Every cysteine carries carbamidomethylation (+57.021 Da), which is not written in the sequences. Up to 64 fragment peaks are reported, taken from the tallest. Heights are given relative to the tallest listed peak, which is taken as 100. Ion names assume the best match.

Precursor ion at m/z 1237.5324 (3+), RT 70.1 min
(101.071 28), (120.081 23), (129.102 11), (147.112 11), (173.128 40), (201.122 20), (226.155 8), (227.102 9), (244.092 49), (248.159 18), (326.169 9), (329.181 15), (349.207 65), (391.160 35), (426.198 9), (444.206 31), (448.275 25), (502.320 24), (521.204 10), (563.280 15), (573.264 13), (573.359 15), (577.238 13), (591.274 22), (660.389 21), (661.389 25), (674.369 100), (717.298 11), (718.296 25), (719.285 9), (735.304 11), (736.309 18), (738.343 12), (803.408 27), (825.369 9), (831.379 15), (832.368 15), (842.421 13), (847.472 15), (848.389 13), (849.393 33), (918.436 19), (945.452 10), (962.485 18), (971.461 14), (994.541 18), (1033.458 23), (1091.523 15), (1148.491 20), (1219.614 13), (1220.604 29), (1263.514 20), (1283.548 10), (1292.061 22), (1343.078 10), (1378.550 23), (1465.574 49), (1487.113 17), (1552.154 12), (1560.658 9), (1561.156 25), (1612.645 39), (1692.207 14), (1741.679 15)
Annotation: y1+ +K = 147.11, y2+ +T = 248.16, y3+ +T = 349.21, y4+ +V = 448.28, y6+ +PE = 674.37, y7+ +E = 803.41, y8+ +D = 918.44, y9+ +D = 1033.46, y10+ +D = 1148.49, y11+ +D = 1263.51, y12+ +D = 1378.55, y13+ +S = 1465.57, y14+ +F = 1612.65, y15+ +E = 1741.68, y23++ = 1292.06, y27++ = 1487.11, y28++ +F = 1560.66, b2+ +SL = 201.12, b3+ +Q = 329.18, b4+ +D = 444.21, b5+ +F = 591.27, b6+ +F = 738.34, b7+ +S = 825.37, y1-H2O+ = 129.10, y23-NH3++ = 1283.55, y28-NH3++ = 1552.15, b4-H2O+ = 426.20, b5-H2O+ = 573.26, a2+ = 173.13, a5+ = 563.28, internal PK = 226.16, internal EP = 227.10, internal QD = 244.09, internal PEV = 326.17, internal QDF = 391.16, imm. Q = 101.07, imm. F = 120.08, y28++ isotope = 1561.16
Sequence: SLQDFFSSDTPKEESTGLEFSDDDDDEPEVTTK
Confidence: secure, 99%
PTMs: none
Precursor error: -1.3 ppm
Share of listed intensity explained: 68%
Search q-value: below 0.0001
Source protein: Major antigen-like (LOC116302485, A0A6P8ILG1)
Residues: 2791-2823
Residues the ladder does not order: S1-L2, S8-T10, P11-L18, P28-E29

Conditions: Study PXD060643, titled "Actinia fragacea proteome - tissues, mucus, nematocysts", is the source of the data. Origin (species): Actinia fragacea. Sample details: material: nematocysts; extract: SDT buffer protein extract, trypsin digest. Proteolytic enzyme: trypsin. Acquisition instrument: Q Exactive HF.